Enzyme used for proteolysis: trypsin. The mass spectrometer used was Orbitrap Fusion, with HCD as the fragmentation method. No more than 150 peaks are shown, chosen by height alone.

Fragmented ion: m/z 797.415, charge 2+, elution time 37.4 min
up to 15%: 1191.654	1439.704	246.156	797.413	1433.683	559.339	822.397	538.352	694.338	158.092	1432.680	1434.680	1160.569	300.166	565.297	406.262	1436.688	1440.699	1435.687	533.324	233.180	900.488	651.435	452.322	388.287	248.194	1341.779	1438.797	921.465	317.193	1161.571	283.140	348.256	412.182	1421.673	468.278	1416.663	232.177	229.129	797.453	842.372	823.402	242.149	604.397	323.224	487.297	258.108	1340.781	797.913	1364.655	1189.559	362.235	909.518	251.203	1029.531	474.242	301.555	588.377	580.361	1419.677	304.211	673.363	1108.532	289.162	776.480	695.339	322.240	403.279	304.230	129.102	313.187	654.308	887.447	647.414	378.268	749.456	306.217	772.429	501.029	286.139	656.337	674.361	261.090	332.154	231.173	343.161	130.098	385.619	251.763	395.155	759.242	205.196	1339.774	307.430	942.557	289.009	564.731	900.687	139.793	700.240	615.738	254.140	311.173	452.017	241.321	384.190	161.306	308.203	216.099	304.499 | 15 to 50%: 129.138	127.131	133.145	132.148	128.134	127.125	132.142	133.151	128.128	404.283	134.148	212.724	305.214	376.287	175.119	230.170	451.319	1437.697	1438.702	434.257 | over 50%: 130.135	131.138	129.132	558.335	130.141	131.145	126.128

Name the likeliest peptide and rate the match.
{"(+304.21)-EMEQVDAAVAAR": "high"}

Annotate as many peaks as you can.
126.128: reporter, 127.125: reporter, 127.131: reporter, 128.128: reporter, 128.134: reporter, 129.132: reporter, 129.138: reporter, 130.135: reporter, 130.141: reporter, 131.138: reporter, 131.145: reporter, 132.142: reporter, 132.148: reporter, 133.145: reporter, 133.151: reporter, 134.148: reporter, 158.092: y1-NH3, 175.119: y1, 229.129: y2-NH3, 242.149: int. AAV, 246.156: y2, 258.108: int. DAA, 286.139: int. VDA, 300.166: y3-NH3, 305.214: intact tag, 306.217: intact tag M+1, 313.187: int. AAVA, 317.193: y3, 343.161: int. QVD, 406.262: a1, 434.257: b1, 487.297: y5, 558.335: y6, 559.339: y6 M+1, 565.297: b2, 656.337: y7-NH3, 673.363: y7, 674.361: y7 M+1, 694.338: b3, 695.339: b3 M+1, 772.429: y8, 797.413: precursor 2+, 797.913: precursor 2+ M+1, 822.397: b4, 823.402: b4 M+1, 900.488: y9, 921.465: b5, 1029.531: y10, 1160.569: y11, 1161.571: y11 M+1

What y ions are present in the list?
y1, y2, y3, y5, y6, y7, y8, y9, y10 and y11.